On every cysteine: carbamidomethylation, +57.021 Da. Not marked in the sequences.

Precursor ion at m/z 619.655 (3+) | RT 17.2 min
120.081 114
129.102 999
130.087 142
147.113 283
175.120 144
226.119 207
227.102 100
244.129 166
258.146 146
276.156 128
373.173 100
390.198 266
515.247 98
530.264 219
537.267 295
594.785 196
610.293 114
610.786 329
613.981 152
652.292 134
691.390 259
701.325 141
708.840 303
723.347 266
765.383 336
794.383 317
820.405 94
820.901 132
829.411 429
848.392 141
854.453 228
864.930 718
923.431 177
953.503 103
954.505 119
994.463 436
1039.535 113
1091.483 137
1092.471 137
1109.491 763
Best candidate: KAQIIDEAREEAQAER
Posterior probability: 99%
PTMs: none; Molecular formula: C76H129N25O29; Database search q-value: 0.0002; Protein match: ATP synthase subunit b (atpF, Q9KNH1); Residues: 83-98; Measured neutral mass: 1855.943 Da; Order not fixed by the main ion series: A8-E15
Ions assigned: {"y1": 175.12, "y9 2+": 530.26, "y10 2+": 594.79, "precursor-NH3 3+": 613.98, "y11 2+": 652.29, "y12 2+": 708.84, "y13 2+": 765.38, "y14-H2O 2+": 820.41, "y14-NH3 2+": 820.90, "y14 2+": 829.41, "y15 2+": 864.93}
Probably mixed in: KDAEAWFNEK [z=2] - y1 147.11, b2 244.13, y2 276.16, y3 390.20, b5 515.25, y4 537.27, b6 701.33, y5 723.35, y6 794.38, b7 848.39, y7 923.43, y8 994.46, b9 1091.48, y9 1109.49

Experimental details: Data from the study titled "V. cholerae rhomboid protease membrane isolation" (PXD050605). Species sampled: Vibrio cholerae O1 biovar El Tor str. N16961. Enzyme: trypsin. Acquired on Orbitrap Fusion Lumos.